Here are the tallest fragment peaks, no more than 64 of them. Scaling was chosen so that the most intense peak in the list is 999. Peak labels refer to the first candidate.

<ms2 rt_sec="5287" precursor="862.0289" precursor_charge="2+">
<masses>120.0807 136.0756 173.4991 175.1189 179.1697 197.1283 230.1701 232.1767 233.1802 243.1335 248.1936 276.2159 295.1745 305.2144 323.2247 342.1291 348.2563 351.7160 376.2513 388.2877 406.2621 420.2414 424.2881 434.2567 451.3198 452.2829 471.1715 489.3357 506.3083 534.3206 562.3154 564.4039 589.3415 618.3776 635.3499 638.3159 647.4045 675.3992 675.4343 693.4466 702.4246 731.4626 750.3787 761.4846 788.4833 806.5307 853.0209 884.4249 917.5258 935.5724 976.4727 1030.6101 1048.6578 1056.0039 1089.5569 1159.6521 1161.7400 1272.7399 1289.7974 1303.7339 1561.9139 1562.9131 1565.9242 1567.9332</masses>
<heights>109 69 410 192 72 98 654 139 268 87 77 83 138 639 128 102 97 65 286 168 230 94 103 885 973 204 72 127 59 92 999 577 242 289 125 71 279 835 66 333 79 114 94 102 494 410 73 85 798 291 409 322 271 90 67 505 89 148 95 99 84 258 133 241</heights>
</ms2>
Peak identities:
y1 +K(tmtpro) 451.3198
y2 +L 564.4039
y3 +E 693.4466
y4 +L 806.5307
y5 +E 935.5724
y6 +I 1048.6578
y7 +I 1161.7400
y8 +Q 1289.7974
b1 +(tmtpro)-E 434.2567
b2 +Q 562.3154
b3 +I 675.3992
b4 +I 788.4833
b5 +E 917.5258
b6 +L 1030.6101
b7 +E 1159.6521
b8 +L 1272.7399
y3-H2O 675.4343
a1 406.2621
a2 534.3206
a3 647.4045
prec-H2O 2+ 853.0209
IE internal 243.1335
tag ion 305.2144
Proposed sequence: (tmtpro)-EQIIELELK(tmtpro)
Estimated confidence: near certain, 99%
Modifications: a TMTpro tag on the N-terminus and a TMTpro tag on K9 | Chemical formula: C66[13C]14H137N13[15N]4O23 | Precursor error: +0.5 ppm | Bond coverage: 8 of 8 | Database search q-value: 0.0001 | Residues whose order the peaks leave open: none

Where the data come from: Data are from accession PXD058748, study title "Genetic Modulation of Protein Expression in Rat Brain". Organism of origin: Rattus norvegicus. Sample conditions: material: whole brain. The digesting enzyme was trypsin. Mass spectrometer Orbitrap Fusion, fragmentation HCD.